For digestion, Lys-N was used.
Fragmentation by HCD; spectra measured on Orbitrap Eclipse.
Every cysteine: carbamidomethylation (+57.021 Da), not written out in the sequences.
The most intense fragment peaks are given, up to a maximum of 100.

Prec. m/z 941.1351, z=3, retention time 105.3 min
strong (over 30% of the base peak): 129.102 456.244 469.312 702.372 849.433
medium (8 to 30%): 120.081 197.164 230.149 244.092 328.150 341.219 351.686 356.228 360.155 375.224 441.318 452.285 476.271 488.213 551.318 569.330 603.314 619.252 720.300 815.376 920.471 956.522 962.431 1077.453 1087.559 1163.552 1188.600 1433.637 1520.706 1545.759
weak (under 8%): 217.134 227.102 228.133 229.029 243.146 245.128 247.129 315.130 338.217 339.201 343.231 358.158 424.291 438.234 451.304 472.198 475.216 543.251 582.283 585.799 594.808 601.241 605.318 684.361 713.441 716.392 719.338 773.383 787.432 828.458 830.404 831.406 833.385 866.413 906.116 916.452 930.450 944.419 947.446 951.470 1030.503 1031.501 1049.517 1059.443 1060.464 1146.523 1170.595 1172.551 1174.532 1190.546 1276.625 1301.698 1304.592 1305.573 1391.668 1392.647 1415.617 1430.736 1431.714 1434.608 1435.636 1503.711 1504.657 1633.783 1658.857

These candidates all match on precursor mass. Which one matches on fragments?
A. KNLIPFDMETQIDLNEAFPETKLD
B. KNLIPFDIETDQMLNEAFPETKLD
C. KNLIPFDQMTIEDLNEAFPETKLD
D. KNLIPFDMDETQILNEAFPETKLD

Final answer: C, KNLIPFDQMTIEDLNEAFPETKLD. How many b and y ions does each candidate match? 23 for A, 21 for B, 30 for C and 21 for D.

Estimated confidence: 99%
Peak assignments:
  120.08 imm. F
  217.13 PF-28 internal
  227.10 PE internal
  228.13 NL internal
  230.15 TK internal
  243.15 b2
  244.09 DQ internal
  245.13 PF internal
  247.13 y2
  315.13 NEA internal
  328.15 PET internal
  338.22 b3-18
  339.20 b3-17
  341.22 NLI internal
  343.23 TKL internal
  351.69 y6^2
  356.23 b3
  358.16 IED internal
  360.16 PFD internal
  375.22 y3
  441.32 a4
  451.30 b4-18
  452.29 b4-17
  456.24 PETK internal
  469.31 b4
  475.22 FPET internal
  476.27 y4
  488.21 PFDQ internal
  569.33 PETKL internal
  582.28 y10^2
  585.80 b10-18^2
  594.81 b10^2
  605.32 y5
  619.25 PFDQM internal
  684.36 y6-18
  702.37 y6
  713.44 b6
  720.30 PFDQMT internal
  773.38 b13^2
  828.46 b7
  849.43 y7
  920.47 y8
  951.47 b16^2
  956.52 b8
  1031.50 y9-18
  1049.52 y9
  1087.56 b9
  1146.52 y10-17
  1163.55 y10
  1170.60 b10-18
  1188.60 b10
  1276.63 y11
  1301.70 b11
  1391.67 y12
  1430.74 b12
  1520.71 y13
  1545.76 b13
  1633.78 y14
  1658.86 b14